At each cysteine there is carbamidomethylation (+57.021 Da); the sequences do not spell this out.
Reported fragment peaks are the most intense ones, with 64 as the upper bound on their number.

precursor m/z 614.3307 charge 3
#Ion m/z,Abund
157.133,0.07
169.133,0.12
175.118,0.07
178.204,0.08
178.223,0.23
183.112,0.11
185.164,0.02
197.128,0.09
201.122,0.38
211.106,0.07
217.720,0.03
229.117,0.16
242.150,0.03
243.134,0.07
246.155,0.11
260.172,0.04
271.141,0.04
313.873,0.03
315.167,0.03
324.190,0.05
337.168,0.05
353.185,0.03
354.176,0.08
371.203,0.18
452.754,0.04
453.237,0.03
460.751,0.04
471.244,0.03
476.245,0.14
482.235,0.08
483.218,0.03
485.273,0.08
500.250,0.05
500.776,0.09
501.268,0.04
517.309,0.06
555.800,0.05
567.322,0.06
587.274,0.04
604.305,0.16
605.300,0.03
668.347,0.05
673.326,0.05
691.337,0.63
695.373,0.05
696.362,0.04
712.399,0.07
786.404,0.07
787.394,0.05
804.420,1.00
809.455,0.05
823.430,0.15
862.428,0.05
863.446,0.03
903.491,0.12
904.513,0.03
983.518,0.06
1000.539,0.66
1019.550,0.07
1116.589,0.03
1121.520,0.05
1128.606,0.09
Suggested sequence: EVLEK[+114.0429]QPVLSQTEAR [99%]
Intensity explained: 77%
Protein match: Proteasome subunit beta type-4 (PSMB4, P28070)
Fragment ions: 175.118 (y1+) | 246.155 (y2+) | 476.245 (y4+) | 604.305 (y5+) | 691.337 (y6+) | 804.420 (y7+) | 903.491 (y8+) | 1000.539 (y9+) | 500.776 (y9++) | 1128.606 (y10+) | 229.117 (b2+) | 471.244 (b4+) | 587.274 (y5-NH3+) | 673.326 (y6-H2O+) | 337.168 (y6-H2O++) | 786.404 (y7-H2O+) | 787.394 (y7-NH3+) | 983.518 (y9-NH3+) | 555.800 (y10-H2O++) | 211.106 (b2-H2O+) | 324.190 (b3-H2O+) | 453.237 (b4-H2O+) | 695.373 (b5-H2O+) | 696.362 (b5-NH3+) | 823.430 (b6-H2O+) | 1019.550 (b8-H2O+) | 201.122 (a2+) | 169.133 (int PV-CO) | 197.128 (int PV) | 243.134 (int LE) | 371.203 (int K[+114.0429]Q) | 485.273 (int LEK[+114.0429]) | 567.322 (int K[+114.0429]QPV)

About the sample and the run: The sample under study is from Homo sapiens. Sample conditions: strain: HEK293T; material: cells; genotype: mysterin RING finger mutant (H4014N) overexpression; extract: K-ε-GG ubiquitin remnant peptide enrichment. The proteins underwent trypsin digestion. Peptides were fragmented with HCD and the spectra were recorded on Orbitrap Fusion Lumos.